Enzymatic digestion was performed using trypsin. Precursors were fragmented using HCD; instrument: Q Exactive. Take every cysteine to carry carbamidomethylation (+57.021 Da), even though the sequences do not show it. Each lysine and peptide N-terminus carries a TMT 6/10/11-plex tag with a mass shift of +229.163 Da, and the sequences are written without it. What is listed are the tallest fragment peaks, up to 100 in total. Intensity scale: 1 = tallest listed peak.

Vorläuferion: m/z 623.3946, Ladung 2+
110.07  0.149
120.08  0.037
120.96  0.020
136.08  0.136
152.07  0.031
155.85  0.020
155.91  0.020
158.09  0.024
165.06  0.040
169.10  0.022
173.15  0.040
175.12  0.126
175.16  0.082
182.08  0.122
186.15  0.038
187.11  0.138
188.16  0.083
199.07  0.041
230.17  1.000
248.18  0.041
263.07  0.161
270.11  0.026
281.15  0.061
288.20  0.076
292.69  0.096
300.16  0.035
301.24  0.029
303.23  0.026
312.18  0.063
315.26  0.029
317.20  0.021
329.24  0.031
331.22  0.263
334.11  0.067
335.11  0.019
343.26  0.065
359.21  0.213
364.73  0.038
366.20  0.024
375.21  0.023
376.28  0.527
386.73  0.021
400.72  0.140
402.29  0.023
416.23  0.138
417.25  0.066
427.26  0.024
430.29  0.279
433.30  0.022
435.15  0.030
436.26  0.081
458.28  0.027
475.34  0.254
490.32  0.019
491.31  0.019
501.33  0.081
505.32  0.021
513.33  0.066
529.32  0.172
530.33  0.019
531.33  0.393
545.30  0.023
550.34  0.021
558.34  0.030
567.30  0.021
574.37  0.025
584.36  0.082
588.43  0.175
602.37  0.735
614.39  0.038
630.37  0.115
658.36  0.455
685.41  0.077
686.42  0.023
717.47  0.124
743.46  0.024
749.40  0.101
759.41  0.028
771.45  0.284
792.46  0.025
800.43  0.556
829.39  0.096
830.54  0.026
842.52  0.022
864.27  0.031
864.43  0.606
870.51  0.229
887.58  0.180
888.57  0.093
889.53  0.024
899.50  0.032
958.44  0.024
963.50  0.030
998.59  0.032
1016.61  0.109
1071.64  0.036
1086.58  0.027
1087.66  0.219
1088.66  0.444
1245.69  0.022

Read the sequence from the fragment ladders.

For the precursor at m/z 623.3946 in charge state 2+, the neutral mass is 1244.775 Da.

The y series is read from the C-terminus and starts from water plus a proton (19.018):
y1 376.28: +357.26 = K(+229.16)
y2 475.34: +99.06 = V
y3 588.43: +113.09 = L/I
y4 717.47: +129.04 = E
y6 887.58: +170.11 = maybe A + V, or G + L/I; order not shown
MH+ minus the last y ion: 358.20 = E with the terminal +229.16

b ladder, read from the N-terminal end, beginning with a proton (1.007):
b1 359.21: +358.20 = E with the terminal +229.16
b2 416.23: +57.02 = G
b3 529.32: +113.09 = L/I
b4 658.36: +129.04 = E
b5 771.45: +113.09 = L/I
b6 870.51: +99.06 = V
From the final b ion to the whole peptide (MH+ minus water): 357.26 = K(+229.16)

Answer: the peptide is EGLEIVK, with calculated mass 1244.775 Da. The steps do not tell L from I, so the letters chosen there are not shown by the ladders.

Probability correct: 98%
Peak annotations:
230.17 → cleaved tag
376.28 → y1
658.36 → b4
771.45 → b5
331.22 → a1
475.34 → y2
870.51 → b6
359.21 → b1
887.58 → y6
588.43 → y3
529.32 → b3
416.23 → b2
717.47 → y4
630.37 → a4
501.33 → a3
614.39 → precursor-H2O++
300.16 → internal GLE
842.52 → a6